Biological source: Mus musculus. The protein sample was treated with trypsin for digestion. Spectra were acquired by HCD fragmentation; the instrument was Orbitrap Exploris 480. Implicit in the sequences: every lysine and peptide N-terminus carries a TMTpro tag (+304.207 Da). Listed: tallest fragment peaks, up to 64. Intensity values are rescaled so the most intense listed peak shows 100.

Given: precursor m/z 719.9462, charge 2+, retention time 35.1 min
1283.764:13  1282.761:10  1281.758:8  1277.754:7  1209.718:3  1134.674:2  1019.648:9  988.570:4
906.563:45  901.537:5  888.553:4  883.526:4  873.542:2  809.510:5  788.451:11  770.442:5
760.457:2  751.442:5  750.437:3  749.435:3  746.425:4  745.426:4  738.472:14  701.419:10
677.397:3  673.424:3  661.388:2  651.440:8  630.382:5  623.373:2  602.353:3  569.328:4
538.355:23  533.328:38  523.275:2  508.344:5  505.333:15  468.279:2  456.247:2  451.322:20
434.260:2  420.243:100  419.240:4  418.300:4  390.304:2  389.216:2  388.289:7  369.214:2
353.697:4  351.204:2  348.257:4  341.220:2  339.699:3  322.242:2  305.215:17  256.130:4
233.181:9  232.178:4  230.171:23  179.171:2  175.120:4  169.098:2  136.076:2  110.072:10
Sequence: DIPASLSK - very high, 99%
PTMs: only the fixed ones | Elemental formula: C52[13C]14H113N11[15N]4O19 | Monoisotopic mass: 1437.8688 Da | Intensity explained: 67% | Neutral mass: 1437.878 Da | Order not fixed by the main ion series: none
Peak annotations: 451.322 y1 | 538.355 y2 | 651.440 y3 | 738.472 y4 | 809.510 y5 | 906.563 y6 | 1019.648 y7 | 420.243 b1 | 533.328 b2 | 630.382 b3 | 701.419 b4 | 788.451 b5 | 901.537 b6 | 988.570 b7 | 888.553 y6-H2O | 770.442 b5-H2O | 883.526 b6-H2O | 505.333 a2 | 673.424 a4 | 760.457 a5 | 873.542 a6 | 169.098 int PA | 256.130 int PAS | 369.214 int IPAS | 456.247 int PASLS | 305.215 tag ion